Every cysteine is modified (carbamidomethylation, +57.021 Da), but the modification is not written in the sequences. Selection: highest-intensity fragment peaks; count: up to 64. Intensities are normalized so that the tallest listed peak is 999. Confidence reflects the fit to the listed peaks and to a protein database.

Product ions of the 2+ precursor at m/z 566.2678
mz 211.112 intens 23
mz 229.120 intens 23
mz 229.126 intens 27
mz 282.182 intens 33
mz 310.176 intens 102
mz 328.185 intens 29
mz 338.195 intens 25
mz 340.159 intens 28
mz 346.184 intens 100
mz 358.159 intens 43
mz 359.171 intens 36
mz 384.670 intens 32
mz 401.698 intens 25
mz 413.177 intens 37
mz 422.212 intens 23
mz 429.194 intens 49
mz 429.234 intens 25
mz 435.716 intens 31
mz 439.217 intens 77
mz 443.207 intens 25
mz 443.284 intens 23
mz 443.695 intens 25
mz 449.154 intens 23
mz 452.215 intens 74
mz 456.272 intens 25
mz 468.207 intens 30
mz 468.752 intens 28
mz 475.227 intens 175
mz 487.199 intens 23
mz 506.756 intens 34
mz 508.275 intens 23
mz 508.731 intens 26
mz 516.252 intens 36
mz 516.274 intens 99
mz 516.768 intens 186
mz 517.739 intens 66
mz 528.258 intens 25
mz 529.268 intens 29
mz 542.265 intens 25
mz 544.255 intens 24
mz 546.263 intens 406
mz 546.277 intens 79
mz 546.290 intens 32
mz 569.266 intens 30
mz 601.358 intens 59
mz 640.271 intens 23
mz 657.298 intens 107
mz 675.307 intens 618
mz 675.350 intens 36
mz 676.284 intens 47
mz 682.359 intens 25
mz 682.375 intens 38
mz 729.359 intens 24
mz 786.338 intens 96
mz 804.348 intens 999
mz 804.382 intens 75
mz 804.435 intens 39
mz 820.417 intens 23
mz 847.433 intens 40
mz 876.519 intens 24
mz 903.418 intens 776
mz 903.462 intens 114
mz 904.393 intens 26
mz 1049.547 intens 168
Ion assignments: 346.184 is y3 +NGR; 475.227 is y4 +E; 546.263 is y5 +A; 675.307 is y6 +E; 804.348 is y7 +E; 903.418 is y8 +V; 452.215 is y8^2+; 229.120 is b2 +EV; 328.185 is b3 +V; 528.258 is y5-H2O; 443.207 is y8-H2O^2+; 443.695 is y8-NH3^2+; 310.176 is b3-H2O; 439.217 is b4-H2O; 358.159 is internal VEE
What it could be:
1) EVVEEAENGR (99%)
Calculated mass: 1130.5204 Da; Precursor mass error: +0.6 ppm; Intensity explained: 61%; Backbone bonds with an ion: 6 of 9; From protein: Prothymosin alpha (PTMA, P06454); Observed mass: 1130.521 Da; Order not shown by the fragments: E1-V2, N8-R10

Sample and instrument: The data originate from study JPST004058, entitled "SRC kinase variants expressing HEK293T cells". Species sampled: Homo sapiens. Recorded for this sample: strain: HEK293T; material: cell lysate; extract: TiO2 phosphopeptide enrichment. Cleaved with trypsin.